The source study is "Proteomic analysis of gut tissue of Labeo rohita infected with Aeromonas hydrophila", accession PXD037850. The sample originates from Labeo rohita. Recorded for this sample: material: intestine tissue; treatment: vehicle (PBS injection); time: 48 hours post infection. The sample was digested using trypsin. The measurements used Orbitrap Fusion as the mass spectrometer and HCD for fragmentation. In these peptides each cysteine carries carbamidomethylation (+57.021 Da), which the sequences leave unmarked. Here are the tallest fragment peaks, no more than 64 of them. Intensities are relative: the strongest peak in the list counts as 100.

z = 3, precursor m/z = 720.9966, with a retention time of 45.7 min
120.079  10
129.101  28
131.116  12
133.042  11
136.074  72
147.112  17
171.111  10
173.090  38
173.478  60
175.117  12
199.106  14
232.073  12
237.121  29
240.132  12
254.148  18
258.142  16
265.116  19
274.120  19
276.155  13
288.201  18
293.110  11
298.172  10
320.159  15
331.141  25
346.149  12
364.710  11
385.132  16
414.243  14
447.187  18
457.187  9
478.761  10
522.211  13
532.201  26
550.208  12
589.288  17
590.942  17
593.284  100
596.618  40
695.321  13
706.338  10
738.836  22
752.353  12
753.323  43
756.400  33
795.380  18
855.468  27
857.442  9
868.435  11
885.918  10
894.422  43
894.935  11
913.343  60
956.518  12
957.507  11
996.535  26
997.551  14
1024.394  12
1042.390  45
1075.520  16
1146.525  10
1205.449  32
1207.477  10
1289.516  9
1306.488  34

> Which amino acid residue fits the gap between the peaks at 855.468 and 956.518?
Between the peaks lies a gap of 101.050, matching threonine (T), for which the residue mass is 101.048.

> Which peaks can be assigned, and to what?
147.112,y1
276.155,y2
593.284,y5
753.323,y6
913.343,y7
1042.390,y8
1205.449,y9
1306.488,y10
274.120,b2
331.141,b3
756.400,b7
855.468,b8
956.518,b9
478.761,b9^2+
129.101,y1-H2O
258.142,y2-H2O
171.111,internal-PT-CO
199.106,internal-PT
237.121,internal-TY-CO
265.116,internal-TY
293.110,internal-YE
298.172,internal-PTV
346.149,internal-CGK
133.042,immonium C(cam)
136.074,immonium Y

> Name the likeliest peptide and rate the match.
ICGKPTVVTYECCPGYEK [secure, 99%]

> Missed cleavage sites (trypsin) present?
None present.

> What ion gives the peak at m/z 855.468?
The ion b8 gives the peak at m/z 855.468; it corresponds to the first 8 residues (ICGKPTVV), charge 1+.

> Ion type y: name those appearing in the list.
y1, y2, y5, y6, y7, y8, y9 and y10.